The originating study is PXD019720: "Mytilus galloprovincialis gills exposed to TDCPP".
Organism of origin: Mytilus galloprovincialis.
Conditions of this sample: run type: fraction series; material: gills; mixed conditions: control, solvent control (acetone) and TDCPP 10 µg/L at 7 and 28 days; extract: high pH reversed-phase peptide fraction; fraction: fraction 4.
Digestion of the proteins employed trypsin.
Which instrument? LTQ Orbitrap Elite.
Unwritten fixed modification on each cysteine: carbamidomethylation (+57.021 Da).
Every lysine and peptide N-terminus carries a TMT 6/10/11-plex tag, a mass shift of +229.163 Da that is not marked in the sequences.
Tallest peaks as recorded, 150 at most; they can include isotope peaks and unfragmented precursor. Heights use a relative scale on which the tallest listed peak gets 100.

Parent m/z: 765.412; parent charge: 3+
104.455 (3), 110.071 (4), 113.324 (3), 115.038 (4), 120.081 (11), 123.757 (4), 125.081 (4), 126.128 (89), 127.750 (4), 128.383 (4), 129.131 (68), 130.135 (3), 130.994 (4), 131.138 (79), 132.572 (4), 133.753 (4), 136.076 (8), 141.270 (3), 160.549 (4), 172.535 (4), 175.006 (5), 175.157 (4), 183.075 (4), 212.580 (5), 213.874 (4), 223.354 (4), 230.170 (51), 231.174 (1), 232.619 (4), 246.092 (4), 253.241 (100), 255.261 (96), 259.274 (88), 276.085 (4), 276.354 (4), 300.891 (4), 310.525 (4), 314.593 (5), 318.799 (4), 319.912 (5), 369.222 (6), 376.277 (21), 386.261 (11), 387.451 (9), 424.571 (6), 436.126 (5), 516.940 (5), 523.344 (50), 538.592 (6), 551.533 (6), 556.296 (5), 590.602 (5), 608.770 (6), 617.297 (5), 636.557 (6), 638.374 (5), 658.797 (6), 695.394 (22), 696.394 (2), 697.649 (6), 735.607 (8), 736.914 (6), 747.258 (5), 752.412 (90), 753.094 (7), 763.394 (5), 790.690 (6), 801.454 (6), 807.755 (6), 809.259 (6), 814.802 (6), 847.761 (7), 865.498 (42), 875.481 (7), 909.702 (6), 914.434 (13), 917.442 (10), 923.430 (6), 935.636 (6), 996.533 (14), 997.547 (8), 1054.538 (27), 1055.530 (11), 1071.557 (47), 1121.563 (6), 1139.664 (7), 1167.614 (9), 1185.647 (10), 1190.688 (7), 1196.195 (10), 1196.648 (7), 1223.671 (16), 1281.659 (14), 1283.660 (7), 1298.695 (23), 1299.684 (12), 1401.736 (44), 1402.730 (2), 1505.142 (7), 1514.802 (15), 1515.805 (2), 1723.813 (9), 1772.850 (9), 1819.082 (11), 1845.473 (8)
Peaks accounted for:
y1	376.277
y2	523.344
y3	638.374
y4	695.394
y5	752.412
y6	865.498
y7	996.533
y9	1223.671
b2	386.261
b8	1071.557
b10	1298.695
b8-NH3	1054.538
b9-NH3	1167.614
b10-NH3	1281.659
b12-NH3 2+	763.394
imm(F)	120.081
whole tag	230.170
reporter ion	126.128
reporter ion	129.131
reporter ion	130.135
reporter ion	131.138
whole tag isotope	231.174
y4 isotope	696.394
Matches:
#1 GVIRDEGDLNMLGGDFK | 0.99
Modified residues: only the fixed ones | Molecular formula: C94[13C]8H166N24[15N]2O31S | Intensity explained: 47% | Bond coverage: 9 of 16 | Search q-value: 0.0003 | From protein: Meiosis-specific nuclear structural protein 1 (MGAL_10B002829, A0A8B6FQY4) | Protein positions: 501-517 | Protein's organism: Mytilus galloprovincialis | Residues the ladder does not order: G1-V2, I3-D8, L9-N10